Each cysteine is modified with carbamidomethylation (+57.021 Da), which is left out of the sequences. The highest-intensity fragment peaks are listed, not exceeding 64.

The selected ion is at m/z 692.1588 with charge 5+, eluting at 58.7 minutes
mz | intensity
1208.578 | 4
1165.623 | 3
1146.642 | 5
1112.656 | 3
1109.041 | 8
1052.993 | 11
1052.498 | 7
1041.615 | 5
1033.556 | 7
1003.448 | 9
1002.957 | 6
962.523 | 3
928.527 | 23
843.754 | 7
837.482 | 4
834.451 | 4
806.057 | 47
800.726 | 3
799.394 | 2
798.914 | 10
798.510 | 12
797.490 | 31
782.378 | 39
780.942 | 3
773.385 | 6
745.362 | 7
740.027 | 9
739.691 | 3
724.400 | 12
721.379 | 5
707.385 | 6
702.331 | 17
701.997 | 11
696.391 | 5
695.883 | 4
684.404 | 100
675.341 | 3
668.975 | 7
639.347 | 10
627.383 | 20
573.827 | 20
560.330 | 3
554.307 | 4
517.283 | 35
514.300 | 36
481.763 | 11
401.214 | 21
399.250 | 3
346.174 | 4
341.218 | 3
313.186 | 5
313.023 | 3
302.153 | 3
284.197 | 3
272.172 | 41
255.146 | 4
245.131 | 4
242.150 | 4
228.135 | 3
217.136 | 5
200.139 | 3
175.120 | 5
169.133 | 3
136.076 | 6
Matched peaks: 175.120 -> y(1)+ +R, 272.172 -> y(2)+ +P, 401.214 -> y(3)+ +E, 514.300 -> y(4)+ +L, 627.383 -> y(5)+ +L, 684.404 -> y(6)+ +G, 797.490 -> y(7)+ +L, 399.250 -> y(7)++, 928.527 -> y(8)+ +M, 1041.615 -> y(9)+ +L, 1112.656 -> y(10)+ +A, 228.135 -> b(2)+ +NI, 341.218 -> b(3)+ +I, 707.385 -> b(7)+, 1002.957 -> b(18)++, 668.975 -> b(18)+++, 1052.498 -> b(19)++ +V, 701.997 -> b(19)+++, 1109.041 -> b(20)++ +L, 739.691 -> b(20)+++, 782.378 -> b(21)+++ +Q, 1208.578 -> b(22)++ +A, 806.057 -> b(22)+++, 843.754 -> b(23)+++ +L, 255.146 -> y(2)-NH3+, 200.139 -> a(2)+, 217.136 -> internal-LM-CO, 242.150 -> internal-LQ, 245.131 -> internal-LM, 284.197 -> internal-LGL, 302.153 -> internal-MLG, 313.186 -> internal-LQA, 136.076 -> immonium Y, 702.331 -> b(19)+++ M+1, 1052.993 -> b(19)++ M+1
Peptide candidates:
1) NIIHSAAPM(+15.99)GDEMAHHLYVLQALMLGLLEPR: 0.50
2) NIIHSAAPMGDEM(+15.99)AHHLYVLQALMLGLLEPR: 0.45

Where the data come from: Sample species: Homo sapiens. Enzyme: trypsin. Fragmentation: HCD.